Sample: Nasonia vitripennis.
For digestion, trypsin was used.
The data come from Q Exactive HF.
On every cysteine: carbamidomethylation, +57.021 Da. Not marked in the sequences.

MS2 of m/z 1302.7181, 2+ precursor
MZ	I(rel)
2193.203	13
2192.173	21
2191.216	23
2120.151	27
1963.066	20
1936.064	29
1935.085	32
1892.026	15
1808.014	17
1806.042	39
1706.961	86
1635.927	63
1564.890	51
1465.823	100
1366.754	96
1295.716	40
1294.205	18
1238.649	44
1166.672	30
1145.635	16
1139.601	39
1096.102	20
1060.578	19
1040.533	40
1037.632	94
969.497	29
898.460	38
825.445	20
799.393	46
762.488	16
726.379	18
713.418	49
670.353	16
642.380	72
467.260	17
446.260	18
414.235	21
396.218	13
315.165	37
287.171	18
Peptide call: SAGVVAGQEVAAVVAEEPKVAPVAVEK
Probability: 0.99
Modifications: none | Monoisotopic mass: 2603.4170 Da | Mass error: +1.8 ppm | Explained intensity: 83% | From protein: Uncharacterized protein (A0A7M7IMA8) | Residues: 364-390 | Protein's organism: Nasonia vitripennis | Neutral mass: 2603.422 Da
Matched peaks:
446.260,y4
642.380,y6 +PV
713.418,y7 +A
1037.632,y10 +PKV
1166.672,y11 +E
1295.716,y12 +E
1366.754,y13 +A
1465.823,y14 +V
1564.890,y15 +V
1635.927,y16 +A
1706.961,y17 +A
1806.042,y18 +V
1935.085,y19 +E
2120.151,y21 +GQ
1060.578,y21^2
1096.102,y22^2 +A
1145.635,y23^2 +V
315.165,b4
414.235,b5 +V
670.353,b8 +AGQ
799.393,b9 +E
898.460,b10 +V
969.497,b11 +A
1040.533,b12 +A
1139.601,b13 +V
467.260,b6-H2O
287.171,a4
1294.205,prec-NH3^2